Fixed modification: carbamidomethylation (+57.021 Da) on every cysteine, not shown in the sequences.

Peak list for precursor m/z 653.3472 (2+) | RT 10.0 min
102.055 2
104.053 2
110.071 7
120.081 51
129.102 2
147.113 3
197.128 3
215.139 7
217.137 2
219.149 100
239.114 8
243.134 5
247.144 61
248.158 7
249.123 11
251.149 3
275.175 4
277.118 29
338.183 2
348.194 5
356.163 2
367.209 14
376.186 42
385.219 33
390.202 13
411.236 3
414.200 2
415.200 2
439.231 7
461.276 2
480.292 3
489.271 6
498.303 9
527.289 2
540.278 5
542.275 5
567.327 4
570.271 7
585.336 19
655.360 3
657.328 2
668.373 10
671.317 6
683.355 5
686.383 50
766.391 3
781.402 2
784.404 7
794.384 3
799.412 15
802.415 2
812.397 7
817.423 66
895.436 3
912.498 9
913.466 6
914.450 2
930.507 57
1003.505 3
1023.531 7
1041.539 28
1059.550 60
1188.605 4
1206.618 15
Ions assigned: y(1) +K 147.11 | y(2) +T 248.16 | y(3) +H 385.22 | y(4) +L 498.30 | y(5) +S 585.34 | y(6) +T 686.38 | y(7) +M 817.42 | y(8) +L 930.51 | y(9) +E 1059.55 | y(10) +F 1206.62 | b(2) +VF 247.14 | b(3) +E 376.19 | b(4) +L 489.27 | y(1)-H2O 129.10 | y(3)-H2O 367.21 | y(4)-H2O 480.29 | y(5)-H2O 567.33 | y(6)-H2O 668.37 | y(7)-H2O 799.41 | y(8)-H2O 912.50 | y(9)-H2O 1041.54 | y(10)-H2O 1188.61 | a(2) 219.15 | a(3) 348.19 | a(4) 461.28 | int EL-CO 215.14 | int HT 239.11 | int EL 243.13 | int FE-CO 249.12 | int LH 251.15 | int FE 277.12 | int SLH 338.18 | int FEL 390.20 | int TSLH 439.23 | immonium E 102.06 | immonium M 104.05 | immonium H 110.07 | immonium F 120.08
Shortlist:
1. VFELMTSLHTK | very strong
Modifications: none
Chemical formula: C59H96N14O17S
Mass error: -0.0 ppm
Cleavages seen: 10 of 10
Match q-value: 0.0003
Observed mass: 1304.680 Da
Order taken from the database: none

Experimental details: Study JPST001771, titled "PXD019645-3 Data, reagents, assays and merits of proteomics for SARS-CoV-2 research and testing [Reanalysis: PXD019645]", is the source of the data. Enzyme: trypsin. Acquired on Orbitrap Fusion Lumos.